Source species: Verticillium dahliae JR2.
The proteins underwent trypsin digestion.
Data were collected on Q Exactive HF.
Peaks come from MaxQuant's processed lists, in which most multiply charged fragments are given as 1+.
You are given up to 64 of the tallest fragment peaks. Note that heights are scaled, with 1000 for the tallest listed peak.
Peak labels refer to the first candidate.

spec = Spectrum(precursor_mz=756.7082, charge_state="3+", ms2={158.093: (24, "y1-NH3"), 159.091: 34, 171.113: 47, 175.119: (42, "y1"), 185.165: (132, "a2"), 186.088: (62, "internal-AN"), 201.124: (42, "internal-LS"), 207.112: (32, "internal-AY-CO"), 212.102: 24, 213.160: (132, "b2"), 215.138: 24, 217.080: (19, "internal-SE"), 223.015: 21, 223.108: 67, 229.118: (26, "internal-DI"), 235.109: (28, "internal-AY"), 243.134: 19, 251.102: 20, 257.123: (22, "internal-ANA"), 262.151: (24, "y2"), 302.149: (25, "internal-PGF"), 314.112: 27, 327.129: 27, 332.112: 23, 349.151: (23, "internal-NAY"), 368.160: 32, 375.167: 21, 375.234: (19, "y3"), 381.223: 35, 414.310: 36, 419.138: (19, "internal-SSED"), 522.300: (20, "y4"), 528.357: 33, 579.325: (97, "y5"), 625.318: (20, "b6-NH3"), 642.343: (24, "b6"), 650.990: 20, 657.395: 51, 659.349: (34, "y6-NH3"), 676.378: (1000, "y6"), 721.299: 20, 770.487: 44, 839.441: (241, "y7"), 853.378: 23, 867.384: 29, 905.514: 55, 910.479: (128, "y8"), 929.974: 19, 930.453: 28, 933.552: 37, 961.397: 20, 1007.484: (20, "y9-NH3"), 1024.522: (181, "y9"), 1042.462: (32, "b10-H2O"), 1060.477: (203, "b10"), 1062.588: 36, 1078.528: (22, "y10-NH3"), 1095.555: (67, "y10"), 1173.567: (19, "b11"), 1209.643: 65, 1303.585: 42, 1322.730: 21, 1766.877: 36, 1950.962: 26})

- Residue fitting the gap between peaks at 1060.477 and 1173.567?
  The spacing comes out at 113.090. That corresponds to leucine or isoleucine (L/I), residue mass 113.084.

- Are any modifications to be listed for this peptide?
  No.

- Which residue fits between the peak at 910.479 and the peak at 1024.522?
  A difference of 114.043 is observed; it matches asparagine (N), residue mass 114.043.

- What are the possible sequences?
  {"VLVDNTSSEDIANAYPGFLSR": "almost certain"}

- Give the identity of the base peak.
  The identity of the m/z 676.378 peak is y6: the last 6 residues (PGFLSR), charge 1+.

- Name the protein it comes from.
  Homoserine dehydrogenase (BJF96_g3036, A0A2J8CAD4), residues 92 to 112.